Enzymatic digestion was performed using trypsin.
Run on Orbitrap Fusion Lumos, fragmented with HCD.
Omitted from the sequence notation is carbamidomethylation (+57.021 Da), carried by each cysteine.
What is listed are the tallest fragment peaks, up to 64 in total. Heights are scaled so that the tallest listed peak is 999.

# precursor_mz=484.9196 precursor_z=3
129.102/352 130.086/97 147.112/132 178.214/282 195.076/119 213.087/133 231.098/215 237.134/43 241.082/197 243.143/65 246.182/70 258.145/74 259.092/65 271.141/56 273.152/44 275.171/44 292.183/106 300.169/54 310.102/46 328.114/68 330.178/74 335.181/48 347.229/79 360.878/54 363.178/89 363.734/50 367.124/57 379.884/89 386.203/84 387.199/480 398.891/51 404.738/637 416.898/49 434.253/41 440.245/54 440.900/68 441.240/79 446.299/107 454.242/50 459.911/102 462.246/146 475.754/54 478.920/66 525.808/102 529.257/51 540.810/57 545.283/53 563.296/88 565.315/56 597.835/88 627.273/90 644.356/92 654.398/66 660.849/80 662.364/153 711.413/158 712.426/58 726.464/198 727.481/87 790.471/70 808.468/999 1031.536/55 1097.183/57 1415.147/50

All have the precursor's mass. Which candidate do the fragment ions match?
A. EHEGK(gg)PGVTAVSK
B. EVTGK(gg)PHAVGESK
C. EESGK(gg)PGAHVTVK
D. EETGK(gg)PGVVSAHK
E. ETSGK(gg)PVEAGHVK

C fits best. Matched ions (b and y): 2 for A, 2 for B, 13 for C, 4 for D and 4 for E.

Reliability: high, 99%
Annotated peaks: y1 = 147.112; y2 = 246.182; y3 = 347.229; y4 = 446.299; y5++ = 292.183; y6 = 654.398; y7 = 711.413; y8 = 808.468; y8++ = 404.738; y9++ = 525.808; y11++ = 597.835; y11+++ = 398.891; y12++ = 662.364; b2 = 259.092; y1-H2O = 129.102; y1-NH3 = 130.086; b2-H2O = 241.082; b3-H2O = 328.114; b5-H2O = 627.273; a2 = 231.098; parent-H2O+++ = 478.920; internal HV = 237.134; internal GK(gg) = 300.169; internal PGAH = 363.178; internal SGK(gg) = 387.199; internal GK(gg)PG = 454.242; internal PGAHV = 462.246; internal PGAHVT = 563.296